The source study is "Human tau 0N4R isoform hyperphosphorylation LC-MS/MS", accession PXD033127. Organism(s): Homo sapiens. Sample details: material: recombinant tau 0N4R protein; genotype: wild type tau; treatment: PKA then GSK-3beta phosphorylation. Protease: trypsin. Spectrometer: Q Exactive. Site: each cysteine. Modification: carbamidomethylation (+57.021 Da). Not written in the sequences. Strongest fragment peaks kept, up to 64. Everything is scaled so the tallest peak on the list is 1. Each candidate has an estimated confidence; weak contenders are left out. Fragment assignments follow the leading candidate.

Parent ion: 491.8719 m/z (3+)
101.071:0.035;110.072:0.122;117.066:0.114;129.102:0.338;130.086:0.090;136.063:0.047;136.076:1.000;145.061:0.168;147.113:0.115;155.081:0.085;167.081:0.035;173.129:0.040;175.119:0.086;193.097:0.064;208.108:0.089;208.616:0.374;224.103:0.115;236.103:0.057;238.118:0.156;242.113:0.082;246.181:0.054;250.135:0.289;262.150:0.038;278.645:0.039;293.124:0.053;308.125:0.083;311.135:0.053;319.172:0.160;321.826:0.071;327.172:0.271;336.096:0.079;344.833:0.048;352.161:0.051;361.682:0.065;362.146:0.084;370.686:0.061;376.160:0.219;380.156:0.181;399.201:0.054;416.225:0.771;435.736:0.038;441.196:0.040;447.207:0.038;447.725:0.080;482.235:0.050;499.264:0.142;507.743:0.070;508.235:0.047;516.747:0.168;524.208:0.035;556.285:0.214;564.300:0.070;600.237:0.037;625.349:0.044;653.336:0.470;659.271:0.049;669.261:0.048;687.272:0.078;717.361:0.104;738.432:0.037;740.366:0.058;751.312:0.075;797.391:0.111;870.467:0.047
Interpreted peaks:
175.119 y1 +R
262.150 y2 +S
319.172 y3 +G
416.225 y4 +P
208.616 y4++
751.312 y7 +PGT[+79.9663]
376.160 y7++
145.061 b2 +SG
308.125 b3 +Y
399.201 y4-NH3
499.264 y5-H3PO4
250.135 y5-H3PO4++
556.285 y6-H3PO4
278.645 y6-H3PO4++
653.336 y7-H3PO4
327.172 y7-H3PO4++
740.366 y8-H3PO4
370.686 y8-H3PO4++
797.391 y9-H3PO4
447.725 y10-H3PO4++
117.066 a2
155.081 internal PG
224.103 internal SPG-H2O
242.113 internal SPG
336.096 internal PGT[+79.9663]
136.076 immonium Y
Candidate: SGYSSPGSPGT[+79.9663]PGSR
Probability correct: 99%
Modified residues: phosphorylation on T11 | Formula: C57H89N18O26P | Precursor error: +0.4 ppm | Explained intensity: 65% | Backbone bonds with an ion: 7 of 14 | Protein: Microtubule-associated protein tau (MAPT, P10636) | Neutral mass: 1472.594 Da | Order taken from the database: S1-G2, S4-S8, P9-T11